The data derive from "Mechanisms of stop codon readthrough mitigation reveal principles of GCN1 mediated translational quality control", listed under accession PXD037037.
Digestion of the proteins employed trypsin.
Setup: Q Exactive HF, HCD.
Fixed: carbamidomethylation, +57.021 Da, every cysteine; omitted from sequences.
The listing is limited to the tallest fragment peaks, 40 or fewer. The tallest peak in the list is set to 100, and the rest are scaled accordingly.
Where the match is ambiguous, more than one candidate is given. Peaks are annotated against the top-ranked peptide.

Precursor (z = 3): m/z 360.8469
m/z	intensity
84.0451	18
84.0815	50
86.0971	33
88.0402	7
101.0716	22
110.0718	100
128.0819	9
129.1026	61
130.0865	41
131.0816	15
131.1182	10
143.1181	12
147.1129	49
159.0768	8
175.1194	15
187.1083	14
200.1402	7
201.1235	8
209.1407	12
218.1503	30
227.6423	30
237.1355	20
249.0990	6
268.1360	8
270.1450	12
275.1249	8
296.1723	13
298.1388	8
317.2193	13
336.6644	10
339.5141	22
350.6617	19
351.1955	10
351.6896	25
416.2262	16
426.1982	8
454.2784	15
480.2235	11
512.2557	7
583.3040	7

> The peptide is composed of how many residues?
Peptide length = 9 residues.

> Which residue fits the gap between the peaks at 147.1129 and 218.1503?
The peaks are 71.0374 apart, matching alanine (A) with residue mass 71.0371.

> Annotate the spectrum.
84.0451: imm(Q-NH3), 84.0815: imm(K-NH3), 88.0402: imm(D), 101.0716: imm(Q), 110.0718: imm(H), 129.1026: y(1)-H2O, 130.0865: y(1)-NH3, 147.1129: y(1), 200.1402: y(2)-H2O, 201.1235: y(2)-NH3, 209.1407: internal-HV-CO, 218.1503: y(2), 227.6423: y(4)++, 237.1355: internal-HV, 275.1249: internal-HH, 296.1723: y(5)++, 298.1388: b(3)-CH4SO, 317.2193: y(3), 339.5141: precursor-CH4SO+++, 351.6896: y(6)-NH3++, 426.1982: b(4)-CH4SO, 454.2784: y(4), 480.2235: internal-DVQH

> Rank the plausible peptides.
M[Oxidation]DVQHHVAK
Confidence: 0.99
Next best: none

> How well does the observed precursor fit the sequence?
theoretical_mz=360.8467; error=+0.6 ppm.

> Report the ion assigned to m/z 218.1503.
m/z 218.1503 is y(2): the last 2 residues (AK), charge 1+.

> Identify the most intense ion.
m/z 110.0718, ion imm(H), the immonium ion of histidine.